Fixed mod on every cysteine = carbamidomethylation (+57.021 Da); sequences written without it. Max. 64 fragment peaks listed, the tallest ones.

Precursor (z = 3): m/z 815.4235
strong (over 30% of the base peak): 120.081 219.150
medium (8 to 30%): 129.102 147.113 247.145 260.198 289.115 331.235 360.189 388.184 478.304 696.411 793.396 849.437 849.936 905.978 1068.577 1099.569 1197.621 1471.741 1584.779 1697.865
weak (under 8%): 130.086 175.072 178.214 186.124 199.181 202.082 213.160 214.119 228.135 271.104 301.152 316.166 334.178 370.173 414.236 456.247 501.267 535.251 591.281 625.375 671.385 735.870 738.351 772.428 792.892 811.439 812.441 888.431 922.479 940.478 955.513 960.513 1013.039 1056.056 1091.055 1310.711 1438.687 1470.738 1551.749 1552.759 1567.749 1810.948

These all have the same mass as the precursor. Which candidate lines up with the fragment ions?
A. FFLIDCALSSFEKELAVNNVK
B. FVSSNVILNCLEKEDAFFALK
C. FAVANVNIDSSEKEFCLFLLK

The answer is B.

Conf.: 0.99
Peaks accounted for: 120.081 Imm-F; 129.102 y1-H2O; 130.086 y1-NH3; 147.113 y1; 175.072 int(SS); 186.124 int(NV-CO); 202.082 int(SN); 213.160 int(VI); 214.119 int(NV); 219.150 a2; 228.135 int(LN); 247.145 b2; 260.198 y2; 271.104 int(SSN-H2O); 289.115 int(SSN); 301.152 int(SNV); 316.166 b3-H2O; 331.235 y3; 334.178 b3; 388.184 int(VSSN); 414.236 int(SNVI); 478.304 y4; 535.251 b5; 625.375 y5; 696.411 y6; 735.870 y12++; 792.892 y13++; 793.396 y13++ isotope; 811.439 y7; 849.437 y14++; 849.936 y14++ isotope; 905.978 y15++; 922.479 y8-H2O; 940.478 y8; 955.513 y16++; 1056.056 y18++; 1068.577 y9; 1091.055 y19-NH3++; 1099.569 y19++; 1197.621 y10; 1310.711 y11; 1470.738 y12; 1471.741 y12 isotope; 1567.749 y13-NH3; 1584.779 y13; 1697.865 y14; 1810.948 y15